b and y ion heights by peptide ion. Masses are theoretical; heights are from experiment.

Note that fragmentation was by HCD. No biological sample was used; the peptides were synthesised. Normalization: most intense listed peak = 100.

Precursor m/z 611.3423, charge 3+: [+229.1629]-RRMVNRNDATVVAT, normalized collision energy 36
120.066	59	y1
191.103	39	y2
271.690	4	b2^2
578.838	15	b7^2
636.351	28	b8^2
671.870	6	b9^2
722.394	14	b10^2
771.928	100	b11^2
821.462	54	b12^2
856.981	25	b13^2

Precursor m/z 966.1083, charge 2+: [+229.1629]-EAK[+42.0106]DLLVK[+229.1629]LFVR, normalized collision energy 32
175.119	52	y1
274.187	8	y2
359.213	62	b1
421.256	13	y3
430.250	28	b2
534.340	15	y4
552.379	2	y7^2
600.355	27	b3
608.921	53	y8^2
666.434	5	y9^2
699.442	14	b8^2
715.382	100	b4
751.487	5	y10^2
755.984	15	b9^2
787.006	32	y11^2
828.466	21	b5
829.518	25	b10^2
879.052	30	b11^2
891.598	21	y5
941.551	22	b6
990.666	20	y6
1040.619	13	b7
1103.750	18	y7
1216.834	60	y8
1331.861	19	y9
1397.877	5	b8
1501.967	8	y10
1510.961	3	b9
1573.004	13	y11
1658.029	3	b10
1757.098	5	b11

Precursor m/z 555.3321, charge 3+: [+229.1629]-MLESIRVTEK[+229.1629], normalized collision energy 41
253.163	12	y2^2
361.211	50	b1
376.276	64	y1
431.271	4	y5^2
474.295	43	b2
480.281	27	b6^2
487.813	7	y6^2
505.318	44	y2
531.329	40	y7^2
580.339	2	b8^2
595.851	12	y8^2
603.337	82	b3
606.366	92	y3
644.860	12	b9^2
652.393	24	y9^2
690.369	100	b4
705.434	60	y4
803.453	22	b5
1061.652	2	y7
1190.694	3	y8
1288.713	3	b9

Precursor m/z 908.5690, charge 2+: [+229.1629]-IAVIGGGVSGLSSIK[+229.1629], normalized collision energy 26
343.254	50	b1
376.276	48	y1
414.291	59	b2
489.360	13	y2
513.360	100	b3
576.392	15	y3
626.444	73	b4
652.393	3	y12^2
663.424	25	y4
683.465	21	b5
737.446	2	y14^2
740.487	11	b6
776.508	5	y5
797.508	14	b7
833.529	17	y6
896.577	23	b8

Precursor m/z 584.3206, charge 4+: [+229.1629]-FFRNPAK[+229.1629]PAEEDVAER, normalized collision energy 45
175.119	100	y1
304.162	6	y2
340.708	30	b3^2
375.199	15	y3
377.239	36	b1
397.729	10	b4^2
440.604	4	b7^3
446.256	3	b5^2
474.267	70	y4
481.774	6	b6^2
496.634	3	b9^3
524.307	24	b2
539.649	6	b10^3
582.663	6	b11^3
589.294	16	y5
621.005	34	b12^3
654.028	2	b13^3
660.403	4	b7^2
680.408	7	b3
686.867	5	y10^2
718.337	13	y6
720.721	1	b15^3
722.386	4	y11^2
770.912	6	y12^2
794.451	5	b4
808.969	2	b10^2
827.934	1	y13^2
847.379	11	y7
873.491	2	b11^2
891.504	1	b5
918.416	14	y8
931.004	6	b12^2
962.541	11	b6
1015.469	46	y9

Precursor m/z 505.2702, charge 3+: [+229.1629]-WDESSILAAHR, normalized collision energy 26
175.119	17	y1
227.630	8	y4^2
284.172	26	y5^2
312.178	9	y2
340.714	6	y6^2
383.215	36	y3
416.250	1	b1
427.746	4	y8^2
454.252	100	y4
531.276	11	b2
567.336	94	y5
660.319	13	b3
680.420	15	y6
747.351	13	b4
767.452	7	y7
834.383	76	b5
854.484	4	y8
947.467	49	b6
1060.551	3	b7

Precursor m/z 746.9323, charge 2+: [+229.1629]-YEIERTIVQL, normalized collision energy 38
132.102	8	y1
260.160	36	y2
359.229	11	y3
365.235	45	y6^2
393.234	58	b1
460.756	45	b5^2
511.279	38	b6^2
522.276	93	b2
550.819	5	y9^2
567.821	57	b7^2
573.361	2	y5
617.356	65	b8^2
635.360	57	b3
681.385	100	b9^2
729.462	43	y6
764.403	51	b4
858.504	20	y7
920.504	3	b5
971.588	32	y8
1021.552	3	b6
1100.631	38	y9
1134.636	9	b7
1233.704	9	b8

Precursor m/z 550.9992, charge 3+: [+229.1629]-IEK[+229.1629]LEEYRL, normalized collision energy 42
132.102	7	y1
288.203	8	y2
343.254	27	b1
415.281	35	b3^2
451.266	65	y3
471.823	35	b4^2
472.297	23	b2
536.344	83	b5^2
580.309	14	y4
590.350	10	y7^2
600.866	100	b6^2
654.872	23	y8^2
682.397	22	b7^2
709.352	11	y5
822.436	6	y6

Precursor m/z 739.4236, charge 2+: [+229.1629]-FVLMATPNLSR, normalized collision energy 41
175.119	66	y1
262.151	9	y2
375.235	8	y3
377.239	100	b1
476.307	66	b2
489.278	2	y4
586.331	30	y5
589.391	65	b3
687.378	9	y6
720.432	53	b4
758.416	19	y7
791.469	43	b5
889.456	25	y8
892.516	30	b6
1002.540	33	y9
1101.609	28	y10
1103.612	5	b8

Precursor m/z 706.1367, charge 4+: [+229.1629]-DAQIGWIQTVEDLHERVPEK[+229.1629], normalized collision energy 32
301.689	2	y3^2
345.197	2	b1
375.219	1	y7^3
376.276	6	y1
412.914	2	y8^3
416.234	3	b2
429.274	4	y5^2
451.256	12	y9^3
493.795	6	y6^2
505.318	1	y2
527.293	5	y11^3
544.293	35	b3
560.975	7	y12^3
562.325	13	y7^2
602.371	13	y3
603.662	7	y13^3
618.867	29	y8^2
641.356	9	y14^3
657.377	28	b4
676.380	23	y9^2
703.383	1	y15^3
707.702	2	b16^3
714.398	100	b5
722.390	2	y16^3
740.901	57	y10^2
790.436	49	y11^2
840.960	90	y12^2
857.541	2	y5
900.478	58	b6
904.989	82	y13^2
961.531	21	y14^2
1013.562	16	b7
1054.571	3	y15^2
1083.081	2	y16^2
1141.620	2	b8

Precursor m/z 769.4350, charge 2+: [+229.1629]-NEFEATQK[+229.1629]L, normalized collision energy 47
344.213	78	b1
473.256	100	b2
489.360	23	y2
617.418	9	y3
620.324	43	b3
718.466	9	y4
749.367	57	b4
789.503	6	y5
820.404	23	b5
918.546	3	y6
921.452	7	b6
1049.510	3	b7

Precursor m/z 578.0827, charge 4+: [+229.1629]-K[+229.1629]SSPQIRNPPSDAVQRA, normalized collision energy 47
246.156	11	y2
294.218	12	b1^2
337.734	12	b2^2
374.215	12	y3
381.250	72	b3^2
419.268	29	b7^3
422.220	6	y8^2
429.776	4	b4^2
457.282	23	b8^3
470.746	5	y9^2
473.283	52	y4
489.633	8	b9^3
493.805	100	b5^2
521.984	2	b10^3
544.320	75	y5
550.347	24	b6^2
550.995	2	b11^3
587.428	5	b1
589.337	60	b12^3
613.016	4	b13^3
628.398	7	b7^2
659.347	9	y6
674.460	2	b2
685.419	7	b8^2
746.379	15	y7
761.492	5	b3
774.916	5	y14^2
843.432	27	y8
861.948	2	y16^2
883.502	16	b12^2
940.485	26	y9
986.604	4	b5
1054.528	7	y10

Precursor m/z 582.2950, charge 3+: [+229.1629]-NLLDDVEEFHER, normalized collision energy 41
175.119	35	y1
221.114	13	y3^2
294.648	4	y4^2
304.162	19	y2
344.213	57	b1
441.220	22	y3
457.297	93	b2
570.381	23	b3
588.289	31	y4
685.408	35	b4
717.331	26	y5
800.435	100	b5
846.374	31	y6
899.504	7	b6
945.442	5	y7
1028.546	4	b7
1060.469	3	y8
1175.496	3	y9